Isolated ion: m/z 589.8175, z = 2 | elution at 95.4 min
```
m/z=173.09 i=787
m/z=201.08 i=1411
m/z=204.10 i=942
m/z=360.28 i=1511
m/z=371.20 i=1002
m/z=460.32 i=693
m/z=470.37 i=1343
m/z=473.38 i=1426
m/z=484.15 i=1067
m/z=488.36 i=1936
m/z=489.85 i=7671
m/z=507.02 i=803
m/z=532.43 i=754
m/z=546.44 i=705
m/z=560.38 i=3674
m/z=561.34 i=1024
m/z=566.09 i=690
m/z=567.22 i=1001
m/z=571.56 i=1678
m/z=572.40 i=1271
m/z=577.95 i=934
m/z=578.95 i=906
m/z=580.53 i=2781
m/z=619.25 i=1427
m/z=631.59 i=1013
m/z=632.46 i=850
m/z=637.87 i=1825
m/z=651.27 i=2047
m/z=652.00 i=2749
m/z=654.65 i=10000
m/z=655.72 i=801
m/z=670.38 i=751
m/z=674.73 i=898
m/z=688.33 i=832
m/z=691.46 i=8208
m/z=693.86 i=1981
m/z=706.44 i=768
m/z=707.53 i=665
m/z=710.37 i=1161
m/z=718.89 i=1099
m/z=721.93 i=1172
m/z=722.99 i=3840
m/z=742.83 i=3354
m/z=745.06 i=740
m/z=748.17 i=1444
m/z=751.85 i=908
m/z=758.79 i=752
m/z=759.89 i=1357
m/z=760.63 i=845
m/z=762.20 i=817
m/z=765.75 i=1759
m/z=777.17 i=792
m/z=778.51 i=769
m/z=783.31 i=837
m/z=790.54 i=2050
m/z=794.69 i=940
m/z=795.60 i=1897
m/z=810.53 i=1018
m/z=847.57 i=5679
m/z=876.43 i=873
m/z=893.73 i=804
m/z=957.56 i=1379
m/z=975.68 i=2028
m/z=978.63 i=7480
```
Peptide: SIMGVMSLGVGK (prob. 99%)
Formula: C50H91N13O15S2; Precursor mass error: +0.5 ppm; Share of listed intensity explained: 47%; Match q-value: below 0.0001; Measured neutral mass: 1177.620 Da; Residues the ladder does not order: G11-K12
Identified fragments:
691.46 y(7)
489.85 y(10)^2
978.63 y(10)
847.57 y(9)
560.38 y(6)
790.54 y(8)
975.68 b(10)
488.36 b(5)
360.28 y(4)
619.25 b(6)
473.38 y(5)
201.08 b(2)
957.56 b(10)-H2O
470.37 b(5)-H2O
561.34 y(6) 13C
371.20 b(4)-H2O
204.10 y(2)
876.43 b(9)
688.33 b(7)-H2O
173.09 a(2)
706.44 b(7)
546.44 y(11)^2
460.32 a(5)

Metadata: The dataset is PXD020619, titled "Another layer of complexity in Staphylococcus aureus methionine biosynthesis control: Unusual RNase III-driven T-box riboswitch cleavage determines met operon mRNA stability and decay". Sample origin: Staphylococcus aureus subsp. aureus str. Newman. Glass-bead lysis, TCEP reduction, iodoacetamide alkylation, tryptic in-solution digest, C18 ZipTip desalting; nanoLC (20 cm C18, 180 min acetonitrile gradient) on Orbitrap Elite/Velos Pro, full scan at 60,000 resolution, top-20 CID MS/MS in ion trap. Digestion was done with trypsin. Tandem mass spectra were obtained by CID. Expect fragment mass errors of up to 0.5 m/z.